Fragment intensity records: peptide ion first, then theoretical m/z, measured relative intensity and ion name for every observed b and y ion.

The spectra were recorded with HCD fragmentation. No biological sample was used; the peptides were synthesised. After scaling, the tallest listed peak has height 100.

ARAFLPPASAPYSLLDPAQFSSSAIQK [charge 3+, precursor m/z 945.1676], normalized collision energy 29
147.113 ... 12 (y_1)
275.171 ... 14 (y_2)
328.698 ... 8 (b_6(2+))
377.224 ... 6 (b_7(2+))
388.255 ... 8 (y_3)
412.742 ... 6 (b_8(2+))
446.251 ... 6 (b_4)
456.259 ... 8 (b_9(2+))
459.293 ... 7 (y_4)
491.777 ... 4 (b_10(2+))
540.303 ... 9 (b_11(2+))
546.325 ... 11 (y_5)
559.335 ... 91 (b_5)
582.306 ... 48 (y_11(2+))
633.357 ... 14 (y_6)
639.820 ... 5 (y_12(2+))
665.351 ... 22 (b_13(2+))
720.389 ... 31 (y_7)
721.893 ... 21 (b_14(2+))
778.435 ... 18 (b_15(2+))
824.478 ... 15 (b_8)
867.457 ... 40 (y_8)
884.475 ... 5 (b_17(2+))
911.510 ... 18 (b_9)
919.994 ... 5 (b_18(2+))
926.478 ... 8 (y_17(2+))
982.547 ... 96 (b_10)
995.516 ... 13 (y_9)
1066.553 ... 10 (y_10)
1138.084 ... 10 (y_22(2+))
1163.605 ... 100 (y_11)
1242.663 ... 10 (b_12)
1278.632 ... 52 (y_12)
1391.717 ... 21 (y_13)
1442.779 ... 11 (b_14)
1555.863 ... 5 (b_15)
1670.890 ... 18 (b_16)

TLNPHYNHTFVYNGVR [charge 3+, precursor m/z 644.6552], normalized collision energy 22
175.119 ... 12 (y_1)
215.139 ... 37 (b_2)
329.182 ... 19 (b_3)
445.252 ... 7 (y_4)
489.233 ... 7 (b_8(2+))
539.757 ... 28 (b_9(2+))
603.804 ... 8 (y_10(2+))
608.315 ... 21 (y_5)
613.291 ... 18 (b_10(2+))
662.825 ... 9 (b_11(2+))
685.336 ... 9 (y_11(2+))
707.383 ... 20 (y_6)
753.865 ... 20 (y_12(2+))
802.392 ... 100 (y_13(2+))
829.889 ... 7 (b_14(2+))
854.452 ... 31 (y_7)
859.413 ... 76 (y_14(2+))
955.500 ... 6 (y_8)
977.459 ... 7 (b_8)

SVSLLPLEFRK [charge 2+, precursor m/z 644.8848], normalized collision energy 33
147.113 ... 1 (y_1)
187.108 ... 13 (b_2)
274.140 ... 16 (b_3)
303.214 ... 1 (y_2)
346.708 ... 1 (y_5(2+))
387.224 ... 11 (b_4)
395.235 ... 11 (y_6(2+))
450.282 ... 5 (y_3)
451.777 ... 5 (y_7(2+))
500.308 ... 2 (b_5)
508.319 ... 1 (y_8(2+))
551.835 ... 5 (y_9(2+))
579.325 ... 2 (y_4)
597.361 ... 1 (b_6)
601.369 ... 1 (y_10(2+))
692.409 ... 3 (y_5)
789.462 ... 100 (y_6)
902.546 ... 16 (y_7)
1015.630 ... 4 (y_8)
1102.662 ... 16 (y_9)

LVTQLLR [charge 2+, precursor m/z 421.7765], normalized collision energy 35
175.119 ... 20 (y_1)
213.160 ... 15 (b_2)
288.203 ... 9 (y_2)
401.287 ... 17 (y_3)
529.346 ... 13 (y_4)
630.393 ... 100 (y_5)
729.462 ... 16 (y_6)

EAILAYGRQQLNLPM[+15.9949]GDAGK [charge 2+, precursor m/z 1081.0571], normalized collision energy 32
147.113 ... 9 (y_1)
201.087 ... 23 (b_2)
204.134 ... 20 (y_2)
275.171 ... 56 (y_3)
314.171 ... 31 (b_3)
390.198 ... 9 (y_4)
427.255 ... 8 (b_4)
447.220 ... 28 (y_5)
498.292 ... 9 (b_5)
691.308 ... 94 (y_7)
722.372 ... 3 (y_13(2+))
750.883 ... 3 (y_14(2+))
804.392 ... 12 (y_8)
832.415 ... 3 (y_15(2+))
867.933 ... 3 (y_16(2+))
874.478 ... 9 (b_8)
918.435 ... 9 (y_9)
924.475 ... 6 (y_17(2+))
981.017 ... 8 (y_18(2+))
1002.537 ... 9 (b_9)
1008.004 ... 5 (b_19(2+))
1016.536 ... 4 (y_19(2+))
1031.519 ... 8 (y_10)
1130.595 ... 14 (b_10)
1243.679 ... 21 (b_11)
1357.722 ... 36 (b_12)
1470.806 ... 100 (b_13)
1500.759 ... 7 (y_14)
1663.822 ... 4 (y_15)
1714.895 ... 3 (b_15)
1734.859 ... 6 (y_16)
1886.943 ... 8 (b_17)
1957.980 ... 3 (b_18)

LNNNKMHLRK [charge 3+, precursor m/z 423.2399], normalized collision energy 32
147.113 ... 19 (y_1)
228.134 ... 17 (b_2)
416.298 ... 25 (y_3)
463.771 ... 18 (y_7(2+))
520.793 ... 42 (y_8(2+))
553.357 ... 45 (y_4)
577.814 ... 100 (y_9(2+))
684.397 ... 48 (y_5)
812.492 ... 16 (y_6)
926.535 ... 17 (y_7)

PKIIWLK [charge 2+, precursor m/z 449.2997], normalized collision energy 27
147.113 ... 25 (y_1)
226.155 ... 42 (b_2)
260.197 ... 12 (y_2)
319.705 ... 2 (b_5(2+))
339.239 ... 16 (b_3)
376.247 ... 1 (b_6(2+))
400.773 ... 15 (y_6(2+))
446.276 ... 21 (y_3)
452.323 ... 7 (b_4)
559.360 ... 25 (y_4)
638.402 ... 11 (b_5)
672.444 ... 100 (y_5)
751.487 ... 15 (b_6)
800.539 ... 43 (y_6)

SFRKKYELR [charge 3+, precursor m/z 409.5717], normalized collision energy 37
175.119 ... 73 (y_1)
235.108 ... 10 (b_2)
260.156 ... 1 (b_4(2+))
288.203 ... 100 (y_2)
324.203 ... 13 (b_5(2+))
354.706 ... 2 (y_5(2+))
391.209 ... 25 (b_3)
405.735 ... 8 (b_6(2+))
417.246 ... 69 (y_3)
418.753 ... 4 (y_6(2+))
496.804 ... 14 (y_7(2+))
519.304 ... 30 (b_4)
570.338 ... 17 (y_8(2+))
580.309 ... 100 (y_4)
647.399 ... 15 (b_5)
708.404 ... 17 (y_5)
836.499 ... 7 (y_6)

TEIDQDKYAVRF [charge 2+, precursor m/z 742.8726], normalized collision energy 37
166.086 ... 1 (y_1)
231.098 ... 100 (b_2)
322.187 ... 14 (y_2)
344.182 ... 5 (b_3)
392.229 ... 2 (y_6(2+))
421.256 ... 9 (y_3)
449.743 ... 2 (y_7(2+))
459.209 ... 4 (b_4)
492.293 ... 32 (y_4)
513.772 ... 4 (y_8(2+))
571.285 ... 13 (y_9(2+))
582.283 ... 1 (b_10(2+))
587.267 ... 1 (b_5)
627.828 ... 9 (y_10(2+))
655.356 ... 48 (y_5)
660.333 ... 1 (b_11(2+))
692.349 ... 2 (y_11(2+))
702.294 ... 1 (b_6)
783.451 ... 56 (y_6)
898.478 ... 32 (y_7)
993.452 ... 2 (b_8)
1026.537 ... 30 (y_8)
1141.564 ... 43 (y_9)
1254.648 ... 18 (y_10)
1383.690 ... 1 (y_11)

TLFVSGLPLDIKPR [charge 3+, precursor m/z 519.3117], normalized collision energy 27
175.119 ... 1 (y_1)
215.139 ... 67 (b_2)
257.179 ... 2 (y_4(2+))
272.172 ... 7 (y_2)
314.692 ... 1 (y_5(2+))
362.207 ... 25 (b_3)
371.235 ... 1 (y_6(2+))
400.267 ... 6 (y_3)
419.761 ... 74 (y_7(2+))
461.276 ... 3 (b_4)
504.814 ... 18 (y_9(2+))
513.351 ... 10 (y_4)
548.330 ... 100 (y_10(2+))
597.864 ... 46 (y_11(2+))
605.329 ... 1 (b_6)
628.378 ... 7 (y_5)
671.398 ... 79 (y_12(2+))
718.413 ... 1 (b_7)
727.940 ... 1 (y_13(2+))
741.462 ... 3 (y_6)
838.515 ... 59 (y_7)
951.599 ... 1 (y_8)
1008.620 ... 3 (y_9)
1095.652 ... 13 (y_10)
1194.720 ... 1 (y_11)

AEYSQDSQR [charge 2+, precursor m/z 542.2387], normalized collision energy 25
201.087 ... 75 (b_2)
364.150 ... 19 (b_3)
390.210 ... 24 (y_3)
442.199 ... 76 (y_7(2+))
505.237 ... 31 (y_4)
633.295 ... 33 (y_5)
720.327 ... 89 (y_6)
883.390 ... 100 (y_7)

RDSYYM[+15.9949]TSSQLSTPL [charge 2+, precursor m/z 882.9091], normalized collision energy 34
132.102 ... 1 (y_1)
229.155 ... 100 (y_2)
272.135 ... 2 (b_2)
330.202 ... 7 (y_3)
359.167 ... 1 (b_3)
467.192 ... 3 (b_7(2+))
510.708 ... 1 (b_8(2+))
522.231 ... 5 (b_4)
554.224 ... 1 (b_9(2+))
618.253 ... 1 (b_10(2+))
674.796 ... 2 (b_11(2+))
685.294 ... 9 (b_5)
832.329 ... 9 (b_6)
933.377 ... 7 (b_7)
1020.409 ... 7 (b_8)
1107.441 ... 6 (b_9)
1235.500 ... 14 (b_10)
1348.584 ... 4 (b_11)
1435.616 ... 3 (b_12)
1536.663 ... 6 (b_13)

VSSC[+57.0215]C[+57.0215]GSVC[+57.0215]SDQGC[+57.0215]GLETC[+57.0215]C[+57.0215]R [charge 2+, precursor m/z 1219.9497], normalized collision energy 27
335.150 ... 18 (y_2)
495.180 ... 23 (y_3)
596.228 ... 59 (y_4)
725.271 ... 38 (y_5)
837.323 ... 27 (b_8)
838.355 ... 19 (y_6)
895.376 ... 49 (y_7)
1003.368 ... 19 (y_17(2+))
1055.407 ... 16 (y_8)
1112.428 ... 80 (y_9)
1126.899 ... 22 (y_19(2+))
1240.487 ... 39 (y_10)
1327.471 ... 15 (b_12)
1355.514 ... 25 (y_11)
1442.546 ... 49 (y_12)
1602.576 ... 100 (y_13)
1701.645 ... 24 (y_14)
1788.677 ... 14 (y_15)
1845.698 ... 20 (y_16)

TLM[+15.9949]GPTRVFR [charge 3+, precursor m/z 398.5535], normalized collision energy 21
175.119 ... 1 (y_1)
215.139 ... 8 (b_2)
322.187 ... 1 (y_2)
362.174 ... 1 (b_3)
388.232 ... 2 (y_6(2+))
416.743 ... 23 (y_7(2+))
421.256 ... 1 (y_3)
490.261 ... 100 (y_8(2+))
546.803 ... 11 (y_9(2+))